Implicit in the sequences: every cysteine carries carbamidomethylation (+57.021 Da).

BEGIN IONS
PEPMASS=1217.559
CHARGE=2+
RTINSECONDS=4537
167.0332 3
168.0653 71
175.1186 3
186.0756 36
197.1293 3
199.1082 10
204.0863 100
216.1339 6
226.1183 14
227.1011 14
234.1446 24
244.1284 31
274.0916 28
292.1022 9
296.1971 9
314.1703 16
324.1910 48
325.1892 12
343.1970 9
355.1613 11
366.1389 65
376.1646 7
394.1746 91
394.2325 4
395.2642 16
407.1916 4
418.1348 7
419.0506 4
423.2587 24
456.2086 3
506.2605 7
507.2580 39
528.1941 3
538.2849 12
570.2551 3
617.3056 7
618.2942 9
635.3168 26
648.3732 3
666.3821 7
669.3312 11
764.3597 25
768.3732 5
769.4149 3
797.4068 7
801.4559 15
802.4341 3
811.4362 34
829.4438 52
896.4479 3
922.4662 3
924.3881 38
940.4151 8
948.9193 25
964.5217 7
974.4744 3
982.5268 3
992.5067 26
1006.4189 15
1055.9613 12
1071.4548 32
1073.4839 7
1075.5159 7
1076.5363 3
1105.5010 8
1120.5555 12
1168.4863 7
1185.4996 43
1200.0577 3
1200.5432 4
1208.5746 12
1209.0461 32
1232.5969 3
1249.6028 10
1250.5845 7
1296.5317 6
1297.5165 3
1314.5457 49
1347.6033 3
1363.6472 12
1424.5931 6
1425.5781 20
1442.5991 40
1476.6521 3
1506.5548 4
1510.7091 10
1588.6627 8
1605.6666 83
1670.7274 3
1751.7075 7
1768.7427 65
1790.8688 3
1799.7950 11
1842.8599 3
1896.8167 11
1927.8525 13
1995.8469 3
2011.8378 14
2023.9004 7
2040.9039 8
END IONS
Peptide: (-17.03)-QIVVDKYYQENFCEQICSK
P(correct): 0.99
Formula: C107H160N26O35S2
Share of listed intensity explained: 68%
Backbone bonds with an ion: 16 of 18
Source protein: Complement component C6 (C6, P13671)
Organism: Homo sapiens
Precursor neutral mass: 2433.103 Da
Residues whose order the peaks leave open: Q1-I2, S18-K19
Peak identities: 234.14 y2; 394.17 y3; 507.26 y4; 635.32 y5; 764.36 y6; 924.39 y7; 1071.45 y8; 1185.50 y9; 1314.55 y10; 1442.60 y11; 1605.67 y12; 1768.74 y13; 1896.82 y14; 948.92 y14(2+); 2011.84 y15; 1006.42 y15(2+); 1055.96 y16(2+); 1105.50 y17(2+); 324.19 b3; 423.26 b4; 538.28 b5; 666.38 b6; 829.44 b7; 992.51 b8; 1120.56 b9; 1249.60 b10; 1363.65 b11; 1510.71 b12; 1670.73 b13; 1799.80 b14; 1927.85 b15; 216.13 y2-H2O; 376.16 y3-H2O; 617.31 y5-H2O; 618.29 y5-NH3; 1168.49 y9-NH3; 1296.53 y10-H2O; 1297.52 y10-NH3; 1424.59 y11-H2O; 1425.58 y11-NH3; 1751.71 y13-NH3; 648.37 b6-H2O; 811.44 b7-H2O; 2023.90 b16-NH3; 197.13 a2; 296.20 a3; 395.26 a4; 1209.05 precursor-NH3(2+); 244.13 internal DK; 314.17 internal VVD; 343.20 internal VDK; 407.19 internal DKY; 418.13 internal CEQ; 506.26 internal VDKY; 570.26 internal DKYY

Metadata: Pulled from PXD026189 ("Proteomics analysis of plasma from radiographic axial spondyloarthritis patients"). Species of origin: Homo sapiens. Sample details: material: depleted plasma; treatment: adalimumab; clinical group: axial spondyloarthritis, non-responder. The peptides result from digestion with trypsin. What were the spectra measured on? Q Exactive HF.